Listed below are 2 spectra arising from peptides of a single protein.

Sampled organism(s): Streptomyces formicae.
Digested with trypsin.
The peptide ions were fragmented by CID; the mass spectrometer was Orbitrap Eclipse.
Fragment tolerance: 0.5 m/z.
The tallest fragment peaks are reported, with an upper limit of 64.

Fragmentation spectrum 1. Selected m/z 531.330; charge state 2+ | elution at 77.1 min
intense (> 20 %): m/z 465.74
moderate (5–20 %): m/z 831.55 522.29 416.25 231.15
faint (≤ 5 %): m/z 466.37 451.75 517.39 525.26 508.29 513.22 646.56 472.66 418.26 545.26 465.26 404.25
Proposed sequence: (tmtpro)-VIEGQVL
Probability correct: 0.98
Matched peaks: 231.15 = y2 | 404.25 = b1 | 416.25 = y4 | 517.39 = b2 | 522.29 = prec-H2O^2 | 545.26 = y5 | 646.56 = b3 | 831.55 = b5

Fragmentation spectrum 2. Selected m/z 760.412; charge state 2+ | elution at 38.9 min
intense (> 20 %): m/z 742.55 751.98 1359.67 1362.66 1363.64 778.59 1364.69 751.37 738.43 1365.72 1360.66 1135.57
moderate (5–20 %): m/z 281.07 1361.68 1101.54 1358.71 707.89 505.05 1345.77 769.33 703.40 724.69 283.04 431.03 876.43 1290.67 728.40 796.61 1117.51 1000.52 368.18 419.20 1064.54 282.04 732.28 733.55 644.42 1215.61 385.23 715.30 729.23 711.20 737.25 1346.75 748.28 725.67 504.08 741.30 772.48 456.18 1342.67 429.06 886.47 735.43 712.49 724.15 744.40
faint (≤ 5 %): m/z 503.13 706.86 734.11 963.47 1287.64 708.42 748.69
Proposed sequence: (tmtpro)-NTNNGASTAPLR
Probability correct: 0.99
Matched peaks: 368.18 = y3-NH3 | 385.23 = y3 | 419.20 = b1 | 456.18 = y4 | 503.13 = b2-NH3 | 644.42 = y6 | 715.30 = y7 | 748.28 = b4 | 751.37 = prec-H2O^2 | 772.48 = y8 | 876.43 = b6 | 886.47 = y9 | 963.47 = b7 | 1000.52 = y10 | 1064.54 = b8 | 1101.54 = y11 | 1117.51 = b9-H2O | 1135.57 = b9 | 1215.61 = b10-NH3 | 1345.77 = b11 | 1346.75 = b11 M+1

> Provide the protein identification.
DNA-directed RNA polymerase subunit beta (rpoB, A0A291QE99).

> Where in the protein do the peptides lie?
NTNNGASTAPLR (11-22), VIEGQVL (682-688).

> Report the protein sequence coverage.
Coverage: 19 of 1161 residues, 2%.